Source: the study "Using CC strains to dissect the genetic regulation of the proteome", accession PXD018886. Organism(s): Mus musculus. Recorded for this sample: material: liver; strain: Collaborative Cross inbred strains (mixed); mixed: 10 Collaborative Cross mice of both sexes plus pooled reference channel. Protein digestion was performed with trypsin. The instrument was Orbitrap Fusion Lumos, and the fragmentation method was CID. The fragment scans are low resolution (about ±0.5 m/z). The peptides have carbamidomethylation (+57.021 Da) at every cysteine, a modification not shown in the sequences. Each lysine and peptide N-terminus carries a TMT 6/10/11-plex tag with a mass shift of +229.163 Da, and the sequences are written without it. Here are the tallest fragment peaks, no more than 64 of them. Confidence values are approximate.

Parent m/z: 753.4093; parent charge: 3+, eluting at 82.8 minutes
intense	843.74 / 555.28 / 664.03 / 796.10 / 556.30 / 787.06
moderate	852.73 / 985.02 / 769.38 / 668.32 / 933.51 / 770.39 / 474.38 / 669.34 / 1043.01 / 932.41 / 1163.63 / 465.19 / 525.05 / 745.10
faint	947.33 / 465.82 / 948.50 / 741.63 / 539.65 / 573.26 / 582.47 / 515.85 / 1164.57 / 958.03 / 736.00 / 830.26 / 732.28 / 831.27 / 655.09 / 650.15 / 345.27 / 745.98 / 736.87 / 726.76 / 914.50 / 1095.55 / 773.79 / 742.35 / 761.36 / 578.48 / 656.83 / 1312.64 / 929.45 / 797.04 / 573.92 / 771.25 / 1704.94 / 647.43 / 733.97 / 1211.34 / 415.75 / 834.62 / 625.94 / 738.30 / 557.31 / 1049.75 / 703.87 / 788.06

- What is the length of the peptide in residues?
  18 residues in total.

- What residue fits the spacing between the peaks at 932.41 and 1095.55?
  For a gap of 163.14, the match is tyrosine (Y), with residue mass 163.06.

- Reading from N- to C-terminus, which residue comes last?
  Arginine (R).

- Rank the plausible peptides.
  #1 VTTTESVTDYYTLPIGIR [99%]

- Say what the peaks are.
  {"843.74": "b13-H2O++", "555.28": "y5+", "664.03": "b10++", "796.10": "b12++", "556.30": "y5+ iso1", "787.06": "b12-H2O++", "852.73": "b13++", "769.38": "y7+", "668.32": "y6+", "474.38": "b7++", "1043.01": "b17++", "932.41": "y8+", "1163.63": "b9+", "947.33": "b7+", "573.26": "b9-H2O++", "582.47": "b9++", "1164.57": "b9+ iso1", "830.26": "b6-H2O+", "345.27": "y3+", "914.50": "y8-H2O+", "1095.55": "y9+", "761.36": "b5+"}

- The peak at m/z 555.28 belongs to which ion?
  What appears at m/z 555.28 is y5+, namely the last 5 residues (PIGIR), charge 1+.